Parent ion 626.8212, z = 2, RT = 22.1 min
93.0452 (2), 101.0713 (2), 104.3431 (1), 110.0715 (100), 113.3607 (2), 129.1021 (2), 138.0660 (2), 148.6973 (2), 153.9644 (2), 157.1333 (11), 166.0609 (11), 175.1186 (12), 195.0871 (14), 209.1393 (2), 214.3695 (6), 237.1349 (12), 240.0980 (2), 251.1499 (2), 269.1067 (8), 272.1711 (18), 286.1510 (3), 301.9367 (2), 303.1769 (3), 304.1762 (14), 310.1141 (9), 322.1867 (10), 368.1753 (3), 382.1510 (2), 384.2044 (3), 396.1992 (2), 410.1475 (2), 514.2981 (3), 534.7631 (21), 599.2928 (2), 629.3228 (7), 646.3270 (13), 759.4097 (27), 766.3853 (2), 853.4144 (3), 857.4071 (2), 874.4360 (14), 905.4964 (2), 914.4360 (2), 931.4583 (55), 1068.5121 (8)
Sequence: AIHGDLSQQQR (99%)
Chemical formula: C51H85N19O18; Theoretical neutral mass: 1251.6320 Da; Mass error: -3.3 ppm; Matched intensity: 75%; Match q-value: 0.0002; From protein: ATP-dependent RNA helicase DBP3 (DBP3, P20447); Taxon: Saccharomyces cerevisiae; Precursor neutral mass: 1251.628 Da; Stretches of unproven order: A1-I2, S7-Q9
What each peak is:
101.0713 → immonium Q
110.0715 → immonium H
157.1333 → a2
175.1186 → y1
195.0871 → int. HG
251.1499 → int. IH
286.1510 → y2-NH3
303.1769 → y2
304.1762 → b3-H2O
310.1141 → int. HGD
322.1867 → b3
534.7631 → y9^2+
646.3270 → y5
759.4097 → y6
857.4071 → y7-NH3
874.4360 → y7
914.4360 → y8-NH3
931.4583 → y8
1068.5121 → y9

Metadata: The biological material was derived from Saccharomyces cerevisiae. Sample details: medium: YPD. The protein sample was treated with trypsin for digestion. Acquisition was done on Q Exactive HF.